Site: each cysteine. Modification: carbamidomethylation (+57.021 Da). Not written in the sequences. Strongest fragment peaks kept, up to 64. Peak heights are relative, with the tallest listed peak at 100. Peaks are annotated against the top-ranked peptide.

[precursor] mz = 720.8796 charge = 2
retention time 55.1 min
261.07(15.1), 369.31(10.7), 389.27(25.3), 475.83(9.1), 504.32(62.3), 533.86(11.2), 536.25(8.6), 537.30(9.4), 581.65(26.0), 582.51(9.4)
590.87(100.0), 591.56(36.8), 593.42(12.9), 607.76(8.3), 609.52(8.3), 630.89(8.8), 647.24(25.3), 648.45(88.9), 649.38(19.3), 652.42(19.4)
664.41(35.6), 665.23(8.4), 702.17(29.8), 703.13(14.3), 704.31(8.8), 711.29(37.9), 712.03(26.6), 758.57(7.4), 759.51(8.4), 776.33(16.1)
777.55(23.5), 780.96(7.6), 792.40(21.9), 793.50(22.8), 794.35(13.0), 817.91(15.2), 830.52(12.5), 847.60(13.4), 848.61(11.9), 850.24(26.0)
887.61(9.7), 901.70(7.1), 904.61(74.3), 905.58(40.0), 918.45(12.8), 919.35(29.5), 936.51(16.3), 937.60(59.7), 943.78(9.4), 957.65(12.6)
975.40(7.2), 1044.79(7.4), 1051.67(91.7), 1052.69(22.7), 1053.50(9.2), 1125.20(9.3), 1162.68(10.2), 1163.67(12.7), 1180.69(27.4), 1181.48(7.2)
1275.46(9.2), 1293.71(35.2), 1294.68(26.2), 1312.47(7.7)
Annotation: 536.25 = y4, 793.50 = y7 +SGI, 850.24 = y8 +G, 937.60 = y9 +S, 1293.71 = y12 +RIS, 504.32 = b4, 648.45 = b6 +SG, 792.40 = b8 +SG, 776.33 = y7-NH3, 887.61 = b9-H2O, 1163.67 = b11-H2O, 389.27 = y3 or a3, 591.56 = b5 or b11(2+), 712.03 = prec-H2O(2+), 794.35 = y7 M+1
Candidates, best first:
* FRISSGSGIM(ox)ELK (prob. 99%)
Mods: oxidation on M10
Precursor error: +0.3 ppm
Intensity explained: 33%
Backbone bonds with an ion: 6 of 12
From protein: Protein NLP7 (NLP7, Q84TH9)
Residues: 877-889
Observed mass: 1439.745 Da

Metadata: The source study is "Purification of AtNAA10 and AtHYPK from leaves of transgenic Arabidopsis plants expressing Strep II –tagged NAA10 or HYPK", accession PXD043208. Organism(s): Arabidopsis thaliana. Sample details: material: leaf; time: 6 weeks after germination; medium: soil, short-day; extract: Strep-Tactin XT affinity pull-down eluate. The digestion used trypsin. Precursors were fragmented using CID; instrument: Q Exactive HF. Expect fragment mass errors of up to 0.5 m/z.